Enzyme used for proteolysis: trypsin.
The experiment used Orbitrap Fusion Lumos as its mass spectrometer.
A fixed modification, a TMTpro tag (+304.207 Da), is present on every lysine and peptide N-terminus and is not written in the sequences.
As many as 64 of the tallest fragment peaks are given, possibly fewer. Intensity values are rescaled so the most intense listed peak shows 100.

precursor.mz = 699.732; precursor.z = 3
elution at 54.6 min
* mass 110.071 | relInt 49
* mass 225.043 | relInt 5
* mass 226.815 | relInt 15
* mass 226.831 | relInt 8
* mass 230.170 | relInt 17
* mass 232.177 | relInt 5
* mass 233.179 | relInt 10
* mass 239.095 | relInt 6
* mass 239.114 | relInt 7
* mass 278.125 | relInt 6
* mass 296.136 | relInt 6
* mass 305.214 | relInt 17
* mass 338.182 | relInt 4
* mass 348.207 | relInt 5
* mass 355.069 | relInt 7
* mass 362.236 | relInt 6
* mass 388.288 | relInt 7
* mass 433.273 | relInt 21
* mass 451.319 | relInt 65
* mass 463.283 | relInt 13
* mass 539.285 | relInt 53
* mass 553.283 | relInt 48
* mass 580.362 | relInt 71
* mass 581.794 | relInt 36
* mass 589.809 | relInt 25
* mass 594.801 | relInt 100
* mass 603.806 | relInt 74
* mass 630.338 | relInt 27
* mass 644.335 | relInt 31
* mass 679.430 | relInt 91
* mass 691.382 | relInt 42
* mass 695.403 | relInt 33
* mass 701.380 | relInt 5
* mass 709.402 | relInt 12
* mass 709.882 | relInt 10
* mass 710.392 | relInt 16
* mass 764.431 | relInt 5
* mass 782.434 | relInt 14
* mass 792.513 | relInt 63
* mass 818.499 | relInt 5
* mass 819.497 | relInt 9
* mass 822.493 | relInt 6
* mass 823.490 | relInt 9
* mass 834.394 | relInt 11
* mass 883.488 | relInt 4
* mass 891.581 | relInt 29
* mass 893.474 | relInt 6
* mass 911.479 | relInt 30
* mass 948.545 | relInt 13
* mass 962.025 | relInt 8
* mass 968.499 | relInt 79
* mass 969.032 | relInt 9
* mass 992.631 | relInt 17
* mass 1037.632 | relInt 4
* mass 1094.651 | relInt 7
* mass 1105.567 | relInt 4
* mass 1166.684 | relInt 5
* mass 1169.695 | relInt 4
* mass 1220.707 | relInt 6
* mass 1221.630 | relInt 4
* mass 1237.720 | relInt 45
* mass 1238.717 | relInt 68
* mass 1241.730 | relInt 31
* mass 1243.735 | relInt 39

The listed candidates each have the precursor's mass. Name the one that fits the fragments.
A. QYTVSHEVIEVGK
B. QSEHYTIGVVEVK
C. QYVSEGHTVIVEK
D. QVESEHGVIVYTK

Option C.

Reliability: 99%
Identified fragments: Imm-H 110.071; internal HT 239.114; internal GHT-H2O 278.125; internal GHT 296.136; tag ion 305.214; internal HTV 338.182; b1 433.273; y1 451.319; b7(2+) 553.283; y2 580.362; b8-H2O(2+) 594.801; b8(2+) 603.806; b9-H2O(2+) 644.335; y3 679.430; b3 695.403; b10(2+) 709.882; b4-H2O 764.431; b4 782.434; y4 792.513; a5 883.488; y5 891.581; b5-H2O 893.474; b5 911.479; b6 968.499; y6 992.631; b7 1105.567